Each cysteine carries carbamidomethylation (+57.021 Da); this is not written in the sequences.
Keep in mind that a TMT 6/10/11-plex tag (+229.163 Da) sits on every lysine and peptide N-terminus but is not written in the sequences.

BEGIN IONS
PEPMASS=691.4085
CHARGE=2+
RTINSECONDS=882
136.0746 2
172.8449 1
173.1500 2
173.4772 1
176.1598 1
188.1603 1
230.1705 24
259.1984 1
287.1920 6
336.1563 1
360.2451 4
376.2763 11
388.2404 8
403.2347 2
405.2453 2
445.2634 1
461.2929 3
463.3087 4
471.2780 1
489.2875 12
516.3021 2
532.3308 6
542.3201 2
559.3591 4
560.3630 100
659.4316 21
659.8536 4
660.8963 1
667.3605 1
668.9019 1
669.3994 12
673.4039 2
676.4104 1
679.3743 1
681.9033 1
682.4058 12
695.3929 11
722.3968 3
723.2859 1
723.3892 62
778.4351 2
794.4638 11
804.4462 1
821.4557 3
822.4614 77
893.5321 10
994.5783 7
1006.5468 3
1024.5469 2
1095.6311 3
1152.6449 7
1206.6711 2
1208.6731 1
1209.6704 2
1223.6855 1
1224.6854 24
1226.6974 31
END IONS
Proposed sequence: GTTAYVPSK
How sure: confident, 99%
Also possible: none
Modified residues: only the fixed ones | Formula: C57[13C]8H106N12[15N]2O18 | Cleavages seen: 7 of 8 | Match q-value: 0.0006 | Precursor neutral mass: 1380.802 Da | Specificity: one end was not made by the enzyme | Order not fixed by the main ion series: A4-Y5
Matched peaks: 376.2763 is y1 | 463.3087 is y2 | 560.3630 is y3 | 659.4316 is y4 | 893.5321 is y6 | 994.5783 is y7 | 1095.6311 is y8 | 287.1920 is b1 | 388.2404 is b2 | 489.2875 is b3 | 723.3892 is b5 | 822.4614 is b6 | 1006.5468 is b8 | 403.2347 is y5-NH3²⁺ | 471.2780 is b3-H2O | 542.3201 is b4-H2O | 804.4462 is b6-H2O | 259.1984 is a1 | 360.2451 is a2 | 461.2929 is a3 | 695.3929 is a5 | 794.4638 is a6 | 682.4058 is precursor-H2O²⁺ | 336.1563 is int. TAY | 136.0746 is imm Y | 230.1705 is whole tag

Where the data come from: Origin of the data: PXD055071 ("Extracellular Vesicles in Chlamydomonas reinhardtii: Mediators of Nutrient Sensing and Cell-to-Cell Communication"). The sample analysed here came from Chlamydomonas reinhardtii. Proteolysis was carried out with trypsin. Instrument and fragmentation method: Orbitrap Fusion, HCD.